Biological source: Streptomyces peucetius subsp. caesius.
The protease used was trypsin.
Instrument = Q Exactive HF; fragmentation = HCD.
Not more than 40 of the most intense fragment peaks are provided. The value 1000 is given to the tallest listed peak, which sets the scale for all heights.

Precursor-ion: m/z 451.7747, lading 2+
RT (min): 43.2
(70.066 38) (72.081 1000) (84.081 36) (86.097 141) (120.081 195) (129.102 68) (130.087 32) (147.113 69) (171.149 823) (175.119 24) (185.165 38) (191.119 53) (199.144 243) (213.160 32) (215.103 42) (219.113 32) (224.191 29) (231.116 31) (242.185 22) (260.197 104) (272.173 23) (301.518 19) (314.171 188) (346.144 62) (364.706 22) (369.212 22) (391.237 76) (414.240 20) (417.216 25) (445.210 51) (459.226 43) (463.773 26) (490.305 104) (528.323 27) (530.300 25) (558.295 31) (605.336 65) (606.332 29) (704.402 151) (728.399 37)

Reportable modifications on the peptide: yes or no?
No modifications to list.

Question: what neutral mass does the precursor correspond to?
901.535 Da, the result of (m/z minus 1.00728) times 2.

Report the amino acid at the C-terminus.
The residue is lysine (K).

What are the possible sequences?
VVVDVMLK (0.99)

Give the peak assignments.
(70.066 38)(unassigned) (72.081 1000)(V immonium) (84.081 36)(K-NH3 immonium) (86.097 141)(L/I immonium) (120.081 195)(unassigned) (129.102 68)(y1-H2O) (130.087 32)(y1-NH3) (147.113 69)(y1) (171.149 823)(a2) (175.119 24)(unassigned) (185.165 38)(unassigned) (191.119 53)(unassigned) (199.144 243)(b2) (213.160 32)(unassigned) (215.103 42)(internal VD) (219.113 32)(unassigned) (224.191 29)(unassigned) (231.116 31)(internal VM) (242.185 22)(y2-H2O) (260.197 104)(y2) (272.173 23)(unassigned) (301.518 19)(unassigned) (314.171 188)(internal VVD) (346.144 62)(internal DVM) (364.706 22)(unassigned) (369.212 22)(unassigned) (391.237 76)(y3) (414.240 20)(unassigned) (417.216 25)(unassigned) (445.210 51)(internal VDVM) (459.226 43)(internal DVML) (463.773 26)(unassigned) (490.305 104)(y4) (528.323 27)(unassigned) (530.300 25)(unassigned) (558.295 31)(unassigned) (605.336 65)(y5) (606.332 29)(unassigned) (704.402 151)(y6) (728.399 37)(unassigned)

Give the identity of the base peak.
The annotation at m/z 72.081 is V immonium, which stands for the immonium ion of valine.